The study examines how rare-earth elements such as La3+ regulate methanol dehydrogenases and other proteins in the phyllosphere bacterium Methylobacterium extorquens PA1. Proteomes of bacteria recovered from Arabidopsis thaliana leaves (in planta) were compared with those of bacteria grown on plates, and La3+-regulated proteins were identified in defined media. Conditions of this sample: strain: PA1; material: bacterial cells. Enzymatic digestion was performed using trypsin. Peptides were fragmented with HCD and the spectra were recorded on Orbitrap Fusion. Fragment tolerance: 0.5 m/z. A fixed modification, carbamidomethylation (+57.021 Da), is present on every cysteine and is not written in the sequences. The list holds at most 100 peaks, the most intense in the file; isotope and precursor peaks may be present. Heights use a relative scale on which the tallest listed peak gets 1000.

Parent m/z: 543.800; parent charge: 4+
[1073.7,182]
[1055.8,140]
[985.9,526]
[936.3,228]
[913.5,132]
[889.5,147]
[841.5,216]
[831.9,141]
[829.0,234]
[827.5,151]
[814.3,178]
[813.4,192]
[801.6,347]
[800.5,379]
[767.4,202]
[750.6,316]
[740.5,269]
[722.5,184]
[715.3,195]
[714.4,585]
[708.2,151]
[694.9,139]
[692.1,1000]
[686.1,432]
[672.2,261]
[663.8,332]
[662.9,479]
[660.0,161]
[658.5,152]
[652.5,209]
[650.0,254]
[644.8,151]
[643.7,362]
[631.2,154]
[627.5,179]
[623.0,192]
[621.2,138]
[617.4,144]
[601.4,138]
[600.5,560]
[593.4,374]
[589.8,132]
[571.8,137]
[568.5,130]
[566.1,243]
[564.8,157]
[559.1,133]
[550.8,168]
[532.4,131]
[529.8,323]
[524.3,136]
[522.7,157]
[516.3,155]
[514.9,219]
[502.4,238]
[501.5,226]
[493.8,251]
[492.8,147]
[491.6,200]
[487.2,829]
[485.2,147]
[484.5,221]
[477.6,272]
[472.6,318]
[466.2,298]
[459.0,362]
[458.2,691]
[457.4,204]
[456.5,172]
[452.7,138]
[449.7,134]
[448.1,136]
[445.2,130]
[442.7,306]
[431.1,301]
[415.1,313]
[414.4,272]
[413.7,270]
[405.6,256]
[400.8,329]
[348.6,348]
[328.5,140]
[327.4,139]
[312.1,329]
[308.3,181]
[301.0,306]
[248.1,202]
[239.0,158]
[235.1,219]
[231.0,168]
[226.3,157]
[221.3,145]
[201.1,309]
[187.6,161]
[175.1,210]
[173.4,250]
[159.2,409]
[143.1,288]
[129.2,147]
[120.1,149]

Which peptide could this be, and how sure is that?
#1 VSDMNKGGGAAEAALSLLAIKR (99%)

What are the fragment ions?
y21+++ or y14++	692.1
y4	487.2
y5	600.5
y20+++	662.9
a2	159.2
y7	800.5
y11++	593.4
y7++	400.8
y19++	936.3
y1	175.1
y17++	813.4
y10	1055.8
y5 13C	601.4
y8	913.5

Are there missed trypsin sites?
Cleavage did not occur after K6 and K21; the total is 2.

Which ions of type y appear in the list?
y1, y4, y5, y7, y8, y10, y11, y17, y19 and y20.